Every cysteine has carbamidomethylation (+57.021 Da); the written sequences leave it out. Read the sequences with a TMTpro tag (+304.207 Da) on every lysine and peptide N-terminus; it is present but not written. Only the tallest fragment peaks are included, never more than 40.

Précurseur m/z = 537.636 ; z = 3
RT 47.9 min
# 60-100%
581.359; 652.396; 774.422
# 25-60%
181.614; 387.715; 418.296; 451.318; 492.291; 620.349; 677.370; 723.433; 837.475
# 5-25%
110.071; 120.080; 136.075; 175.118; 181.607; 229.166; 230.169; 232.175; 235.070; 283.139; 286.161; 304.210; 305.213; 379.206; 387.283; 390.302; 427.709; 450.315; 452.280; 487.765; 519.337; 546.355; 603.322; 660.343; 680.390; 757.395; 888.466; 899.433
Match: LYAANPGQLFGR
Confidence in the match: 99%
Formula: C68[13C]7H116N18[15N]2O19 | Bond coverage: 10 of 11 | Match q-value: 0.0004 | Organism: Homo sapiens | Cleavage: one end was not made by the enzyme
Labelled peaks:
m/z 175.118: y1 +R
m/z 379.206: y3 +FG
m/z 492.291: y4 +L
m/z 620.349: y5 +Q
m/z 677.370: y6 +G
m/z 774.422: y7 +P
m/z 387.715: y7++
m/z 888.466: y8 +N
m/z 418.296: b1 +L
m/z 581.359: b2 +Y
m/z 652.396: b3 +A
m/z 723.433: b4 +A
m/z 837.475: b5 +N
m/z 603.322: y5-NH3
m/z 660.343: y6-NH3
m/z 757.395: y7-NH3
m/z 390.302: a1
m/z 283.139: int(ANP)
m/z 120.080: imm F
m/z 136.075: imm Y
m/z 305.213: intact tag

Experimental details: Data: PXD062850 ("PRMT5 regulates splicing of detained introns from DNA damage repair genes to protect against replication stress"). Sample: Homo sapiens. The sample: material: Merkel cell carcinoma cells. Proteins were subjected to digestion with trypsin. MS instrument: Orbitrap Eclipse | fragmentation: HCD.